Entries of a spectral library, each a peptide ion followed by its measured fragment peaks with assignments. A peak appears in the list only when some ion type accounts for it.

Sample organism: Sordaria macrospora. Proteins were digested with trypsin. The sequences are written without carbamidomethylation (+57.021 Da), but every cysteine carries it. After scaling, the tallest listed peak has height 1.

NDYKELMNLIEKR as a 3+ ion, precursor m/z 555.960
136.076, 0.417 [imm(Y)]
175.119, 0.312 [y1]
202.082, 0.137 [a2]
213.051, 0.029 [b2-17]
215.139, 0.052 [int. EL-28]
230.077, 0.271 [b2]
243.133, 0.064 [int. EL]
246.090, 0.038 [int. MN]
273.173, 0.031 [y4(2+)]
292.166, 0.050 [int. YK]
303.214, 0.480 [y2]
386.737, 0.027 [y6(2+)]
393.139, 0.123 [b3]
414.245, 0.035 [y3-18]
432.256, 0.688 [y3]
502.270, 0.035 [int. KELM]
504.209, 0.059 [b4-17]
508.799, 0.030 [y8(2+)]
528.310, 0.028 [y4-17]
536.237, 0.027 [int. DYKE]
545.340, 1.000 [y4]
573.318, 0.113 [y9(2+)]
632.268, 0.034 [b5-18]
633.251, 0.079 [b5-17]
637.366, 0.177 [y10(2+)]
650.276, 0.193 [b5]
658.425, 0.387 [y5]
746.331, 0.088 [b6-17]
755.443, 0.167 [y6-17]
763.361, 0.272 [b6]
772.466, 0.595 [y6]
776.405, 0.055 [y12(2+)]
877.377, 0.034 [b7-17]
886.474, 0.075 [y7-17]
894.405, 0.176 [b7]
903.508, 0.265 [y7]
1008.444, 0.158 [b8]
1016.582, 0.134 [y8]
1127.619, 0.097 [y9-18]
1128.598, 0.030 [y9-17]
1145.634, 0.188 [y9]
1436.795, 0.145 [y11]
Probability correct: 99%

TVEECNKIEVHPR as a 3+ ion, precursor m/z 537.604
133.043, 0.039 [imm(C(cam))]
173.128, 1.000 [a2]
175.119, 0.040 [y1]
201.123, 0.200 [b2]
231.097, 0.021 [int. EE-28]
241.082, 0.022 [int. EE-18]
243.145, 0.026 [int. NK]
255.145, 0.031 [y2-17]
259.093, 0.020 [int. EE]
272.171, 0.241 [y2]
275.082, 0.027 [int. CN]
330.166, 0.014 [b3]
401.112, 0.029 [int. EEC-18]
403.176, 0.024 [int. CNK]
409.231, 0.146 [y3]
419.122, 0.022 [int. EEC]
508.299, 0.126 [y4]
576.799, 0.053 [y9(2+)]
619.330, 0.026 [y5-18]
637.342, 0.359 [y5]
641.323, 0.037 [y10(2+)]
750.424, 0.306 [y6]
755.376, 0.029 [y12(2+)]
878.522, 0.106 [y7]
992.574, 0.088 [y8]
1152.585, 0.049 [y9]
1263.630, 0.053 [y10-18]
1392.671, 0.267 [y11-18]
1410.674, 0.405 [y11]
Probability correct: 99%

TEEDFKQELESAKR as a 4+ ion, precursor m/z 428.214
120.079, 0.300 [imm(F)]
175.119, 0.312 [y1]
203.103, 0.635 [a2]
213.087, 0.145 [b2-18]
215.140, 0.029 [int. EL-28]
227.066, 0.051 [int. ED-18]
231.098, 0.472 [b2]
231.145, 0.221 [y4(2+)]
243.135, 0.036 [int. EL]
245.077, 0.049 [int. ED]
258.109, 0.053 [int. QE]
276.172, 0.100 [int. FK]
286.661, 0.110 [y5-18(2+)]
295.666, 0.072 [y5(2+)]
303.213, 0.138 [y2]
352.207, 0.102 [y6(2+)]
374.250, 0.199 [y3]
386.205, 0.047 [int. KQE]
407.723, 0.063 [y7-18(2+)]
416.730, 0.044 [y7(2+)]
443.271, 0.028 [y4-18]
444.258, 0.031 [y4-17]
461.283, 1.000 [y4]
471.753, 0.124 [y8-18(2+)]
472.248, 0.235 [y8-17(2+)]
475.170, 0.063 [b4]
493.922, 0.031 [y12(3+)]
544.807, 0.133 [y9(2+)]
572.316, 0.180 [y5-18]
573.306, 0.036 [y5-17]
590.326, 0.884 [y5]
618.346, 0.108 [y10(2+)]
675.854, 0.076 [y11(2+)]
703.407, 0.247 [y6]
832.449, 0.197 [y7]
943.488, 0.052 [y8-17]
960.507, 0.312 [y8]
1235.674, 0.244 [y10]
1461.746, 0.281 [y12-18]
1590.774, 0.157 [y13-18]
Probability correct: 99%

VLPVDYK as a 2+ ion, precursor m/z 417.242
70.065, 0.213 [imm(P)]
72.081, 0.466 [imm(V)]
84.081, 0.048 [imm(K-17)]
86.097, 0.603 [imm(L/I)]
129.102, 0.137 [y1-18]
130.086, 0.037 [y1-17]
136.076, 0.049 [imm(Y)]
147.112, 0.095 [y1]
169.133, 0.128 [int. PV-28]
185.165, 1.000 [a2]
197.129, 0.101 [int. PV]
213.160, 0.262 [b2]
292.165, 0.031 [y2-18]
310.175, 0.428 [y2]
311.166, 0.310 [y5(2+)]
312.154, 0.431 [int. PVD]
425.202, 0.228 [y3]
475.216, 0.082 [int. PVDY]
524.269, 0.086 [y4]
621.324, 0.535 [y5]
Probability correct: 99%

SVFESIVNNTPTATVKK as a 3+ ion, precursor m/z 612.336
129.102, 0.064 [y1-18]
147.113, 0.036 [y1]
159.113, 1.000 [a2]
173.129, 0.069 [int. SI-28]
187.108, 0.260 [b2]
199.072, 0.012 [int. ES-18]
201.122, 0.061 [int. SI]
214.119, 0.016 [int. VN]
217.083, 0.010 [int. ES]
229.093, 0.019 [int. NN]
249.123, 0.160 [int. FE-28]
275.209, 0.054 [y2]
277.118, 0.227 [int. FE]
300.191, 0.018 [int. SIV]
334.176, 0.036 [b3]
346.139, 0.135 [int. FES-18]
364.150, 0.130 [int. FES]
371.192, 0.012 [int. TPTA]
374.278, 0.015 [y3]
463.219, 0.016 [b4]
470.260, 0.015 [int. PTATV]
475.323, 0.038 [y4]
546.359, 0.010 [y5]
598.354, 0.016 [int. PTATVK]
647.404, 0.016 [y6]
686.893, 0.020 [y13(2+)]
726.456, 0.020 [y7-18]
744.461, 0.459 [y7]
845.504, 0.105 [y8]
942.540, 0.021 [y9-17]
959.540, 0.076 [y9]
1056.571, 0.103 [y10-17]
1073.594, 0.272 [y10]
1155.628, 0.053 [y11-17]
1172.667, 0.219 [y11]
1355.742, 0.024 [y13-17]
1372.773, 0.028 [y13]
Probability correct: 99%